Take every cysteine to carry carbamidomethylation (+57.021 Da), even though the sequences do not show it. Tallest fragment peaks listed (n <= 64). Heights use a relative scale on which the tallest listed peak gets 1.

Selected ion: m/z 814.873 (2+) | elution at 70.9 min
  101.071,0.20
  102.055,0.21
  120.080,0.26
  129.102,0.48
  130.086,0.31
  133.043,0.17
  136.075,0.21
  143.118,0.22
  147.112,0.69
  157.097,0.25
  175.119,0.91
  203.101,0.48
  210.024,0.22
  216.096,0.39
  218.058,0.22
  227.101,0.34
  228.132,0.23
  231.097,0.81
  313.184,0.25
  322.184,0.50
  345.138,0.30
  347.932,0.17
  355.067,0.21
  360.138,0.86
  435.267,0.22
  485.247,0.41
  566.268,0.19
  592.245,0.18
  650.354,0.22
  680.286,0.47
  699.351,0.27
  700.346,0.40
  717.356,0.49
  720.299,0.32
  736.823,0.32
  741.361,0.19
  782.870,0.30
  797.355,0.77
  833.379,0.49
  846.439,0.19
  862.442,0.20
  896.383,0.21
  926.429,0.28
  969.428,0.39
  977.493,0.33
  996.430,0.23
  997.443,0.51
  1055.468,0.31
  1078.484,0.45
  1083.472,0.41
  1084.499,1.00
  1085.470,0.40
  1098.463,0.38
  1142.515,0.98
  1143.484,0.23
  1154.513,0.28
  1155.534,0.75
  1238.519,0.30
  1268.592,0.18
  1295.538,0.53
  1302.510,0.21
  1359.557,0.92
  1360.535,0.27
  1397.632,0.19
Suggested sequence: VGIGCSEEM[Oxidation]NTLFR
Probability correct: 99%
PTMs: oxidation on M9
Chemical formula: C67H109N19O24S2
Explained intensity: 30%
Cleavages seen: 10 of 13
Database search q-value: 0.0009
From protein: HTH La-type RNA-binding domain-containing protein (AXG93_3932s1120, A0A176VHF9)
Interpreted peaks: [(102.055, "E immonium"), (120.080, "F immonium"), (129.102, "a2+"), (133.043, "C(cam) immonium"), (157.097, "b2+"), (175.119, "y1+"), (228.132, "internal-GIG"), (322.184, "y2+"), (435.267, "y3+"), (650.354, "y5+"), (680.286, "y11++"), (736.823, "y12++"), (782.870, "p-CH4SO++"), (926.429, "y7+"), (1055.468, "y8+"), (1142.515, "y9+"), (1302.510, "y10+"), (1359.557, "y11+")]
Probable second peptide in the scan: TEELASYLQEQCR/2 at m/z 813.87, with b2+ 231.097, b3+ 360.138, y4+ 592.245, y5+ 720.299, y8+ 1083.472, y9+ 1154.513

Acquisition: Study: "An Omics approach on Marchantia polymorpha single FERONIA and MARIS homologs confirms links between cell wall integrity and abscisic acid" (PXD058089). organism=Marchantia polymorpha. Recorded for this sample: run type: fraction series; material: thallus with rhizoids; pooled conditions: Tak-1, Tak-2, Mpfer-1, Mpmri-1; extract: strong cation exchange fractionation; fraction: SCX fraction 6. For digestion, trypsin was used. Mass spectrometer Q Exactive Plus, fragmentation HCD.